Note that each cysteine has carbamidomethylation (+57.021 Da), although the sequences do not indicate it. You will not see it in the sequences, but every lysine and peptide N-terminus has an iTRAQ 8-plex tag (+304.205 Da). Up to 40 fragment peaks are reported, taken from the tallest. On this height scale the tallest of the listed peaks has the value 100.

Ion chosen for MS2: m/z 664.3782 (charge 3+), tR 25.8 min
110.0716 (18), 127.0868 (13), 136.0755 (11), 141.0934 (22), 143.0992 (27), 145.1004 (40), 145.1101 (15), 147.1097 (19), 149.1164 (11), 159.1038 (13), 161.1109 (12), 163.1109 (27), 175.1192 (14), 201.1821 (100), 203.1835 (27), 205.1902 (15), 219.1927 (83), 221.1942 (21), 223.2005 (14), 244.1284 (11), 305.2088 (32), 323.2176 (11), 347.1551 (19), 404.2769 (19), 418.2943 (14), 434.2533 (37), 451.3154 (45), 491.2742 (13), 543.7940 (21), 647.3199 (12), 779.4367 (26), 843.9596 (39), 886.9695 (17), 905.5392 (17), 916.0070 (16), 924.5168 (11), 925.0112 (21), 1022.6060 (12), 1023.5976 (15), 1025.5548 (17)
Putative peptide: EGPGVGERPPPYK 90%
Modified residues: only the fixed ones
Precursor error: +1.5 ppm
Explained intensity: 22%
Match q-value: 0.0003
Protein match: Putative titin (C7M84_010818, A0A3R7M266)
Protein positions: 1897-1909
Protein's organism: Penaeus vannamei
Neutral mass: 1990.113 Da
Order not shown by the fragments: P3-R8, P9-Y12
Ion assignments:
  136.08 imm. Y
  305.21 intact tag
  434.25 b1
  451.32 y1
  491.27 b2
  543.79 b8++
  779.44 y12++
  905.54 y5

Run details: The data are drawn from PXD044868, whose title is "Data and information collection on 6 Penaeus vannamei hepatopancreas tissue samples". In terms of species, the sample is from Penaeus vannamei. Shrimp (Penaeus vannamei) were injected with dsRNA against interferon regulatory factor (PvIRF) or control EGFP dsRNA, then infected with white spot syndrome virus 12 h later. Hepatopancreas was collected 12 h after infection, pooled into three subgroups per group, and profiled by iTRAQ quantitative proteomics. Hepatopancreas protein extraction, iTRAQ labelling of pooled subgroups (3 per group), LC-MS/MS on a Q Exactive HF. The sample: material: hepatopancreas; treatment: white spot syndrome virus infection; time: 12 h post infection. The sample was digested using trypsin. MS instrument: Q Exactive HF.